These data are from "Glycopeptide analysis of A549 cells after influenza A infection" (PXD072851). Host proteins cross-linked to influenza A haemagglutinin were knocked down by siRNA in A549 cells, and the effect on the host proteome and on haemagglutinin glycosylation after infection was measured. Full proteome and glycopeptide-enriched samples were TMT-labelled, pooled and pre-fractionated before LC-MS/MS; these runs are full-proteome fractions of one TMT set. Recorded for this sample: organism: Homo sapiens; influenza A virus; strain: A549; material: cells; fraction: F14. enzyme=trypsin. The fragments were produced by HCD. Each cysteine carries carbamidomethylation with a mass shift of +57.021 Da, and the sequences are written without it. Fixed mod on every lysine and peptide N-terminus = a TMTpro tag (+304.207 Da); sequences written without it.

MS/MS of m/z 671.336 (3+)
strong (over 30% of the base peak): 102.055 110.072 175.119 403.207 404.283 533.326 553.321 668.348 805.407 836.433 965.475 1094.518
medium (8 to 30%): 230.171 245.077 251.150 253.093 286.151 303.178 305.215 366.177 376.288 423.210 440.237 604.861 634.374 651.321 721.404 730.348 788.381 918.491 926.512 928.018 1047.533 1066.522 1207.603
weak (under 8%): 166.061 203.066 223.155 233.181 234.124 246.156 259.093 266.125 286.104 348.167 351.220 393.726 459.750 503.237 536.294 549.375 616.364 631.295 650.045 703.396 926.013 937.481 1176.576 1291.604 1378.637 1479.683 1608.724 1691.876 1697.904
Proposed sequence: VETSDEEIHDLHQR, 0.99
PTMs: only the fixed ones
Chemical formula: C78[13C]7H135N23[15N]2O31
Source protein: Epoxide hydrolase 1 (EPHX1, P07099)
Protein positions: 53-66
Measured neutral mass: 2010.986 Da
Annotation:
Imm-E: 102.055
Imm-H: 110.072
y(1): 175.119
int. SD: 203.066
int. IH-CO: 223.155
int. DE: 245.077
int. IH: 251.150
int. HD: 253.093
int. EE: 259.093
int. HQ: 266.125
y(2)-NH3: 286.151
y(2): 303.178
tag ion: 305.215
int. IHD: 366.177
a(1): 376.288
y(6)++: 403.207
b(1): 404.283
y(3)-NH3: 423.210
y(3): 440.237
y(7)++: 459.750
int. HDLH: 503.237
b(2): 533.326
y(4)-NH3: 536.294
y(4): 553.321
b(3)-H2O: 616.364
b(3): 634.374
y(5)-NH3: 651.321
y(5): 668.348
b(4)-H2O: 703.396
b(4): 721.404
b(10)++: 730.348
y(6)-NH3: 788.381
y(6): 805.407
b(5): 836.433
y(7): 918.491
a(6): 937.481
b(6): 965.475
y(8): 1047.533
a(7): 1066.522
b(7): 1094.518
y(9): 1176.576
b(8): 1207.603
y(10): 1291.604
y(11): 1378.637
y(12): 1479.683
y(13): 1608.724